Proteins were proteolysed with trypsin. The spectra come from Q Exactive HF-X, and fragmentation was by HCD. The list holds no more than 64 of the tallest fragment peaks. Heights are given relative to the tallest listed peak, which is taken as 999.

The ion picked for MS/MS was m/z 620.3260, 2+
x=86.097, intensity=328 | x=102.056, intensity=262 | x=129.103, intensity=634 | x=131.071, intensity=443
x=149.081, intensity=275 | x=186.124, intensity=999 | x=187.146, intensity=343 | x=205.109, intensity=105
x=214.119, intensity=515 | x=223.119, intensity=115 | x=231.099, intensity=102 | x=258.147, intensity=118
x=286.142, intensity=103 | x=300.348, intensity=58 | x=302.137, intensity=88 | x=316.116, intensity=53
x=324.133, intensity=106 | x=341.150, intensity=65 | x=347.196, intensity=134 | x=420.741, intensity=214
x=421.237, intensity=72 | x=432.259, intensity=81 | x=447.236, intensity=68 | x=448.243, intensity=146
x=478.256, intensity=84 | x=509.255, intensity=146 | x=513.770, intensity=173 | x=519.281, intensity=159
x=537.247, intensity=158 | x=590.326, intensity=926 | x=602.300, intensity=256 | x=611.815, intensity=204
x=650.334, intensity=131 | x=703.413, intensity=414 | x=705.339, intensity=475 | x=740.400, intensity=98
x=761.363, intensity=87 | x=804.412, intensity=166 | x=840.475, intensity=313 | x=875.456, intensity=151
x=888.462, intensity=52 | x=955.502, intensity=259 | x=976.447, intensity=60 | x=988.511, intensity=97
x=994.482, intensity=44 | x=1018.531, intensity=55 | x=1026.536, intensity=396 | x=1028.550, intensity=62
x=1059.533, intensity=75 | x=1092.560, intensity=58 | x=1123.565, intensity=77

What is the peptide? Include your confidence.
NVADHLGTSLGR - 0.99

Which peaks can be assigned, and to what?
86.10 Imm-L/I, 186.12 a2, 214.12 b2, 258.15 internal-SLG, 286.14 internal-VAD, 324.13 internal-ADH, 420.74 y8(2+), 432.26 y4, 478.26 y9(2+), 513.77 y10(2+), 537.25 b5, 590.33 y6, 611.82 precursor-NH3(2+), 650.33 b6, 703.41 y7, 840.48 y8, 955.50 y9, 1026.54 y10

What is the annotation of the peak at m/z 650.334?
The peak at m/z 650.334 belongs to b6, i.e. the first 6 residues (NVADHL), charge 1+.

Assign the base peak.
m/z 186.124 is assigned as a2, that is, the first 2 residues (NV), charge 1+, minus CO.